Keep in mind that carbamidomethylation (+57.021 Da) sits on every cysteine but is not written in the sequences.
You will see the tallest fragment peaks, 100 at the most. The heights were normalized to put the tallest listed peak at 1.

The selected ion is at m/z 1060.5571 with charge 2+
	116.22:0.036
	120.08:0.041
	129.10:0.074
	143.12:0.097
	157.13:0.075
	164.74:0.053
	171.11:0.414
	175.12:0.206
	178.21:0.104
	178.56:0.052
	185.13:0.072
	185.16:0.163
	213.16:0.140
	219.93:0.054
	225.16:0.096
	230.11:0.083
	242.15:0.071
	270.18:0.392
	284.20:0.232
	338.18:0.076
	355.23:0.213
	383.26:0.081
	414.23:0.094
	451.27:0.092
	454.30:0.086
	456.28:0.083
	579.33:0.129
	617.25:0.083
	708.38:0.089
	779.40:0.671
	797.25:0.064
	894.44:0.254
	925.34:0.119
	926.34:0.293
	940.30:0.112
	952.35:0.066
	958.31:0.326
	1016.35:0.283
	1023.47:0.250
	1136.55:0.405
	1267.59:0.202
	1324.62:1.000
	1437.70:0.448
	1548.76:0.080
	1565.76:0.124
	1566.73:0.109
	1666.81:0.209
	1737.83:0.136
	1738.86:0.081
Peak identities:
175.12  y1
338.18  y2
451.27  y3
579.33  y4
779.40  y6
894.44  y7
1023.47  y8
1136.55  y9
1267.59  y10
1324.62  y11
1437.70  y12
1565.76  y13
1666.81  y14
171.11  b2
270.18  b3
383.26  b4
454.30  b5
143.12  a2
157.13  internal LA-28
185.13  internal LA
185.16  internal VL-28
213.16  internal VL
230.11  internal TQ
242.15  internal QL
284.20  internal AVL
355.23  internal AVLA
414.23  internal LATQ
Peptide call: VAVLATQLGMLEDAEQLYR, probability 99%
Modified residues: none
Calculated monoisotopic mass: 2119.0983 Da
Precursor mass error: +0.6 ppm
Share of listed intensity explained: 72%
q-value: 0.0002
Measured neutral mass: 2119.100 Da
Order not shown by the fragments: V1-A2, A14-E15

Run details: Sample conditions: material: cells. Peptides were generated by digestion with trypsin. Run on Orbitrap Fusion Lumos.